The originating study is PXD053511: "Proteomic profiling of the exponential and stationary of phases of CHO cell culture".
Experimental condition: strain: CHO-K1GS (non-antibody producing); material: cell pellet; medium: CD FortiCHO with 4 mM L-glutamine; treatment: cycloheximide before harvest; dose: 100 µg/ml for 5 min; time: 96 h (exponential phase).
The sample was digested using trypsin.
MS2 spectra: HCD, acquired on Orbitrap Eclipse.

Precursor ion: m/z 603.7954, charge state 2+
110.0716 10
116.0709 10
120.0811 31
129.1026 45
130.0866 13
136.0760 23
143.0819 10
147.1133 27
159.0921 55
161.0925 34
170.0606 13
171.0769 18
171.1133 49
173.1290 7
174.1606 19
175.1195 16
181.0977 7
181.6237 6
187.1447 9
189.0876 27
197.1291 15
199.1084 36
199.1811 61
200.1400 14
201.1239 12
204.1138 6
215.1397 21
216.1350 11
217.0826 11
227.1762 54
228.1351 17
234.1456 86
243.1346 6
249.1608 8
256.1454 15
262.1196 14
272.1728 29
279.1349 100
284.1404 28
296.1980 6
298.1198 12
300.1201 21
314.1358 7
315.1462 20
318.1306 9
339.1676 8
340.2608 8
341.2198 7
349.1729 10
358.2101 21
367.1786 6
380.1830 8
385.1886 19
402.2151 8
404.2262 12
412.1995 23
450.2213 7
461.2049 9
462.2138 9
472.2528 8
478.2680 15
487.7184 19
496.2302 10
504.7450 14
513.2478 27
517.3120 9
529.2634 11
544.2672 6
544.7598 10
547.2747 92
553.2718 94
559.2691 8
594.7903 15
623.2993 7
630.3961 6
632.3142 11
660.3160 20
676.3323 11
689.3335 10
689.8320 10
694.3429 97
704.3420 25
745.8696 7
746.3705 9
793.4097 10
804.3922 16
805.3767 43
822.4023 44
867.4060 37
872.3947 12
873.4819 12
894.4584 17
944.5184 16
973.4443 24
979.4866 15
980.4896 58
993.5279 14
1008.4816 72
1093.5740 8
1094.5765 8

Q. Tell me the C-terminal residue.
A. Residue: lysine (K).

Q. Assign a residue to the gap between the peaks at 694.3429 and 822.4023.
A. Gap 128.0594: glutamine (Q), residue mass 128.0586.

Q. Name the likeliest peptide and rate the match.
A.
#1 TPWQFPTDSK: 99%

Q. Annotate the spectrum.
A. 120.0811 (imm F) | 129.1026 (y(1)-H2O) | 130.0866 (y(1)-NH3) | 147.1133 (y(1)) | 159.0921 (imm W) | 171.1133 (a(2)) | 181.0977 (b(2)-H2O) | 189.0876 (int TD-CO) | 199.1084 (b(2)) | 216.1350 (y(2)-H2O) | 217.0826 (int TD) | 234.1456 (y(2)) | 256.1454 (int PW-CO) | 284.1404 (int PW) | 314.1358 (int PTD) | 315.1462 (int WQ) | 349.1729 (y(3)) | 367.1786 (b(3)-H2O) | 385.1886 (b(3)) | 412.1995 (int PWQ) | 450.2213 (y(4)) | 461.2049 (int FPTD) | 462.2138 (int WQF) | 496.2302 (y(8)-NH3^2) | 504.7450 (y(8)^2) | 513.2478 (b(4)) | 529.2634 (y(5)-H2O) | 544.2672 (y(9)-H2O^2) | 544.7598 (y(9)-NH3^2) | 547.2747 (y(5)) | 553.2718 (y(9)^2) | 559.2691 (int PWQF) | 594.7903 (prec-H2O^2) | 660.3160 (b(5)) | 676.3323 (y(6)-H2O) | 694.3429 (y(6)) | 804.3922 (y(7)-H2O) | 805.3767 (y(7)-NH3) | 822.4023 (y(7)) | 973.4443 (b(8)) | 1008.4816 (y(8))

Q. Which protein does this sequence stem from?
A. 2-hydroxyacyl-CoA lyase 1 (Hacl1, A0A9J7F2L4), residues 336 to 345 (other genes whose proteins hold it: 1).